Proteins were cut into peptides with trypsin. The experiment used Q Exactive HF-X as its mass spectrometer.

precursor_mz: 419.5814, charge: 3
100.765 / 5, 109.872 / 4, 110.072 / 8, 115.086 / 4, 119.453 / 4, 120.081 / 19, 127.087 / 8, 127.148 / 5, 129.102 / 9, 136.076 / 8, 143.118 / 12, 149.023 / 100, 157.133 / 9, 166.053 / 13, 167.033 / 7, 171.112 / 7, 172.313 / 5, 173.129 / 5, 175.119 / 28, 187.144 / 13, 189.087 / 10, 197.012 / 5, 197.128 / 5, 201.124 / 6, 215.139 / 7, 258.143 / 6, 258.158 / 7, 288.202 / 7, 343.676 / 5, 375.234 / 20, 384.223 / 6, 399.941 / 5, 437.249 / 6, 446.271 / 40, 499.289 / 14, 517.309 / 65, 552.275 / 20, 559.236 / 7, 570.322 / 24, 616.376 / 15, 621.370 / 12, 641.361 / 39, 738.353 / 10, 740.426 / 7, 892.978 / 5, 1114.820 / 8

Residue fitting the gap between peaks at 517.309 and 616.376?
Delta = 99.067; match: valine (V) (residue mass 99.068).

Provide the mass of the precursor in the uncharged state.
First m/z − 1.00728, then × 3: 1255.722 Da.

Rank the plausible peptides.
KEAVAAAVAASLR (very high, 99%)

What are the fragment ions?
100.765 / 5 unknown, 109.872 / 4 unknown, 110.072 / 8 unknown, 115.086 / 4 unknown, 119.453 / 4 unknown, 120.081 / 19 unknown, 127.087 / 8 unknown, 127.148 / 5 unknown, 129.102 / 9 unknown, 136.076 / 8 unknown, 143.118 / 12 int AV-CO, 149.023 / 100 unknown, 157.133 / 9 unknown, 166.053 / 13 unknown, 167.033 / 7 unknown, 171.112 / 7 int AV, 172.313 / 5 unknown, 173.129 / 5 int SL-CO, 175.119 / 28 y1, 187.144 / 13 unknown, 189.087 / 10 unknown, 197.012 / 5 unknown, 197.128 / 5 unknown, 201.124 / 6 int SL, 215.139 / 7 unknown, 258.143 / 6 b2, 258.158 / 7 unknown, 288.202 / 7 y2, 343.676 / 5 unknown, 375.234 / 20 y3, 384.223 / 6 unknown, 399.941 / 5 unknown, 437.249 / 6 unknown, 446.271 / 40 y4, 499.289 / 14 b5, 517.309 / 65 y5, 552.275 / 20 unknown, 559.236 / 7 unknown, 570.322 / 24 b6, 616.376 / 15 y6, 621.370 / 12 unknown, 641.361 / 39 b7, 738.353 / 10 unknown, 740.426 / 7 b8, 892.978 / 5 unknown, 1114.820 / 8 unknown

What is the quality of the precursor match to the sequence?
Theory gives m/z 419.5822; the error is then -2.0 ppm.

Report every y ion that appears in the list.
y1, y2, y3, y4, y5 and y6.

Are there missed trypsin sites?
1: after K1.

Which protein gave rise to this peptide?
Alkyl hydroperoxide reductase Rv2159c (Rv2159c, O06218, Mycobacterium tuberculosis), residues 68 to 80.